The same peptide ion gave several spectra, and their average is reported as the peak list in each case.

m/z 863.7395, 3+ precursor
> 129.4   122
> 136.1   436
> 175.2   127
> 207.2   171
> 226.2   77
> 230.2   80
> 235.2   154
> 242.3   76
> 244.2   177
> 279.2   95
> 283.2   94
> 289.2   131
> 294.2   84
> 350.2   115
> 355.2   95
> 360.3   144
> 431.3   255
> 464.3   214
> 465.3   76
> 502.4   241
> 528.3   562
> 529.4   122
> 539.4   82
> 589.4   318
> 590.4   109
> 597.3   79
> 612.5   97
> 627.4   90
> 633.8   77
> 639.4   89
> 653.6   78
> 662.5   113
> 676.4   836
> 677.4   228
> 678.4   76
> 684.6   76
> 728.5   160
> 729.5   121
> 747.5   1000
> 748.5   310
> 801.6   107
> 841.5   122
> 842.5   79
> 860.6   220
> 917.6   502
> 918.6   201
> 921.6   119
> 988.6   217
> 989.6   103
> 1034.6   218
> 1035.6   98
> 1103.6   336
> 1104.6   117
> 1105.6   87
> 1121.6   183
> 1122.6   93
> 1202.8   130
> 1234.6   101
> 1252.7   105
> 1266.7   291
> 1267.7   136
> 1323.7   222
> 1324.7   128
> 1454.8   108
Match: SFGLYHTDLSMAYDAGLASSAAAGGR
P(correct): 99%
Share of listed intensity explained: 69%
Interpreted peaks:
* 175.2 = y1
* 289.2 = y3
* 360.3 = y4
* 431.3 = y5
* 502.4 = y6
* 589.4 = y7
* 676.4 = y8
* 747.5 = y9
* 860.6 = y10
* 917.6 = y11
* 988.6 = y12
* 1103.6 = y13
* 1266.7 = y14
* 633.8 = y14 2+
* 235.2 = b2
* 921.6 = b8
* 1034.6 = b9
* 1121.6 = b10
* 1252.7 = b11
* 1323.7 = b12
* 662.5 = b12 2+
* 801.6 = b14 2+
* 1234.6 = b11-H2O
* 653.6 = b12-H2O 2+
* 207.2 = a2
* 136.1 = imm(Y)
* 590.4 = y7 isotope
* 748.5 = y9 isotope
* 918.6 = y11 isotope
* 989.6 = y12 isotope
* 1035.6 = b9 isotope
* 1104.6 = y13 isotope
* 1122.6 = b10 isotope
* 1267.7 = y14 isotope
* 1324.7 = b12 isotope

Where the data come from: This one is from Zea mays. Fragmentation was done with HCD. MS2 resolution: low (0.5 m/z tolerance).